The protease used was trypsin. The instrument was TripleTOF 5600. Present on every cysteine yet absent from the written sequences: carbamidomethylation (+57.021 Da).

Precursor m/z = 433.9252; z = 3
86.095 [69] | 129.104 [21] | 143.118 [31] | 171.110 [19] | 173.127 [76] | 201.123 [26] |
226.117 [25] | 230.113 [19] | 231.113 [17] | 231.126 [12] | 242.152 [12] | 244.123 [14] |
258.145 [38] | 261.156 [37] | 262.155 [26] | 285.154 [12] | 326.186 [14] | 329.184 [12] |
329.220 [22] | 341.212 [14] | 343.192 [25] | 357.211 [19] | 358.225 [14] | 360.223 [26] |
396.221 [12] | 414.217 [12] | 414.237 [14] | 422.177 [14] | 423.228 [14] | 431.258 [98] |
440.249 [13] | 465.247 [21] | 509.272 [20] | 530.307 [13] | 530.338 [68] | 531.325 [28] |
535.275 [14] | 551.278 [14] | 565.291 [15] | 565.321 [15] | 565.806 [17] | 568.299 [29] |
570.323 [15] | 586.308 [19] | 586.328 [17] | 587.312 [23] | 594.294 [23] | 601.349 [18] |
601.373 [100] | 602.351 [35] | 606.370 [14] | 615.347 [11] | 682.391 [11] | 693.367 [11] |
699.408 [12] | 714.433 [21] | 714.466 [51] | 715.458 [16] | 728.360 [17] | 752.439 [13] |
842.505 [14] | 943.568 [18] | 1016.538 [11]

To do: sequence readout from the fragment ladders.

Precursor record: m/z 433.9252 | charge 3+ | neutral mass 1298.754 Da.

y ladder from the C-terminus, baseline water + proton = 19.018:
y2 261.156: +242.138 = maybe E + L/I, or K + N; order not shown
y3 360.223: +99.067 = V
y4 431.258: +71.035 = A
y5 530.338: +99.080 = V
y6 601.373: +71.035 = A
y8 842.505: +241.132 = maybe L/I + Q; order not shown
y9 943.568: +101.063 = T
Gap between the last y ion and the whole peptide (MH+): 356.19 = a gap, not read here

The b ions, taken from the N-terminus, build up from a proton (1.007):
b2 201.123: +200.116 = maybe L/I + S, or T + V; order not shown
b3 258.145: +57.022 = G
b4 357.211: +99.066 = V
b6 586.328: +229.117 = maybe Q + T; order not shown
b7 699.408: +113.080 = L/I

Given the precursor mass, the b ion at 586.328 and the y ion at 842.505 break bonds that are 128.06 apart: Q

So far the sequence reads <gap 200.116>GVTQLAVAV<gap 242.138>, with masses in place of the unread parts. Any L could be I.

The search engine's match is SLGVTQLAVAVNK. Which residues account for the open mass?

SL weighs 200.116, for the gap of 200.116.
NK weighs 242.138, for the gap of 242.138.
Total: 1298.756 Da calculated, 1298.754 Da from the precursor.

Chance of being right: 0.99
Marked peaks:
- 86.095: imm. L/I
- 129.104: y1-H2O
- 173.127: a2
- 201.123: b2
- 230.113: int(TQ)
- 242.152: int(QL)
- 258.145: b3
- 261.156: y2
- 285.154: int(AVN)
- 329.184: int(VTQ)
- 329.220: a4
- 343.192: y3-NH3
- 357.211: b4
- 360.223: y3
- 414.237: y4-NH3
- 431.258: y4
- 440.249: b5-H2O
- 530.338: y5
- 568.299: b6-H2O
- 586.328: b6
- 601.373: y6
- 682.391: b7-NH3
- 699.408: b7
- 752.439: b8-H2O
- 842.505: y8
- 943.568: y9